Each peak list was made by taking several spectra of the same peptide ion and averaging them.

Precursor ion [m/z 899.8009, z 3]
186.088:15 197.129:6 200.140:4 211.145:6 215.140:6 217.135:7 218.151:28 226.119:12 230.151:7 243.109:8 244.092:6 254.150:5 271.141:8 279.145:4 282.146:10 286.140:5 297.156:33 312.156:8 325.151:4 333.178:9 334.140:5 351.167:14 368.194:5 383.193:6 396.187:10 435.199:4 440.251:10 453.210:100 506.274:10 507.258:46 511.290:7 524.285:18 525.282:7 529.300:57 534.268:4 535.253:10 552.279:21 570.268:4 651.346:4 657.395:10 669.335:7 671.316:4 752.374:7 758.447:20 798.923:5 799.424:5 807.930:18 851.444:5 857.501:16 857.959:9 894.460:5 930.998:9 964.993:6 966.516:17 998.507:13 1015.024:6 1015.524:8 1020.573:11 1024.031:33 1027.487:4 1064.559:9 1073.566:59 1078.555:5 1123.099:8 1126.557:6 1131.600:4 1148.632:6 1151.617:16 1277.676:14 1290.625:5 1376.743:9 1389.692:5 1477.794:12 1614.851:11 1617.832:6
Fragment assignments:
y2: 218.15
y3: 333.18
y5: 529.30
y6: 657.40
y7: 758.45
y9: 1020.57
y10: 1148.63
y11: 1277.68
y12: 1376.74
y13: 1477.79
y14: 1614.85
y14^2: 807.93
y16^2: 931.00
y17^2: 966.52
y18^2: 1024.03
y19^2: 1073.57
y20^2: 1123.10
y21^2: 1151.62
b3: 282.15
b4: 396.19
b5: 453.21
b6: 552.28
b7: 651.35
y2-H2O: 200.14
y5-H2O: 511.29
y10-NH3: 1131.60
y14-H2O^2: 798.92
y14-NH3^2: 799.42
y18-H2O^2: 1015.02
y18-NH3^2: 1015.52
y19-H2O^2: 1064.56
b5-H2O: 435.20
b6-H2O: 534.27
b6-NH3: 535.25
a3: 254.15
a4: 368.19
a6: 524.29
internal AN: 186.09
internal PV: 197.13
internal TK: 230.15
internal ANG: 243.11
internal NGV: 271.14
internal VDA: 286.14
internal PVD: 312.16
internal DAF: 334.14
internal PVDA: 383.19
internal KPVD: 440.25
a6 M+1: 525.28
Matches:
#1 Q(pyro)VANGVVDAFVHTVEQYVTKPVDAK - firm, 99%
Modifications: cyclisation to pyroglutamate on Q1; Calculated monoisotopic mass: 2696.3810 Da; Cleavages seen: 18 of 24; Protein: NADPH-dependent aldehyde reductase YqhD (yqhD, Q46856); Residues: 187-211; Protein's organism: Escherichia coli

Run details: Origin (species): Escherichia coli. Fragment ions were generated by HCD.